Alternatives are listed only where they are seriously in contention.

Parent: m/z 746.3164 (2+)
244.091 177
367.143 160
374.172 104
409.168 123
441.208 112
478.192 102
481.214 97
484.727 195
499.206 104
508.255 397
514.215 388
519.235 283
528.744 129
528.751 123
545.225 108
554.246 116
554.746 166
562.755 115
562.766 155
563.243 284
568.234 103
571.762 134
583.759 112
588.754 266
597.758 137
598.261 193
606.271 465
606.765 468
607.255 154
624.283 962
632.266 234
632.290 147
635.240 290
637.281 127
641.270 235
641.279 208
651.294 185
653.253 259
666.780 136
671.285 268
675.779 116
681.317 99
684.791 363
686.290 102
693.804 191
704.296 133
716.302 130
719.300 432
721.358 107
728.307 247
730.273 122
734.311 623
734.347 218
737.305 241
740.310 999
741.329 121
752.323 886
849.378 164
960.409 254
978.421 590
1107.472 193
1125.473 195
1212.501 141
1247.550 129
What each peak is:
y4: 367.143
y5: 514.215
y7: 740.310
y12: 1247.550
y12^2: 624.283
b6: 653.253
b7: 752.323
b8: 849.378
b9: 978.421
b10: 1125.473
b10^2: 563.243
b11: 1212.501
b11^2: 606.765
b13^2: 693.804
b6-H2O: 635.240
b7-H2O: 734.311
b9-H2O: 960.409
b10-H2O: 1107.472
b10-H2O^2: 554.246
b11-H2O^2: 597.758
b12-H2O^2: 641.270
b13-H2O^2: 684.791
parent-H2O^2: 737.305
PEF internal: 374.172
PSSHV internal: 508.255
b11-H2O^2 iso1: 598.261
Best candidate: EDPSSHVPEFSSSS
Match confidence: 0.99
Not ruled out: none in contention
Modifications: none
Monoisotopic mass: 1490.6161 Da
Precursor error: +1.4 ppm
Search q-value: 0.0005
Neutral mass: 1490.618 Da
Residues whose order the peaks leave open: E1-D2, P3-H6

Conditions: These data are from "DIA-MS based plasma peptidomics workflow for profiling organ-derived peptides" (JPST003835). The sample was obtained from Mus musculus. The sample: material: plasma; extract: endogenous peptide extract. Proteolytic digestion was not part of the sample preparation. Instrument = timsTOF HT.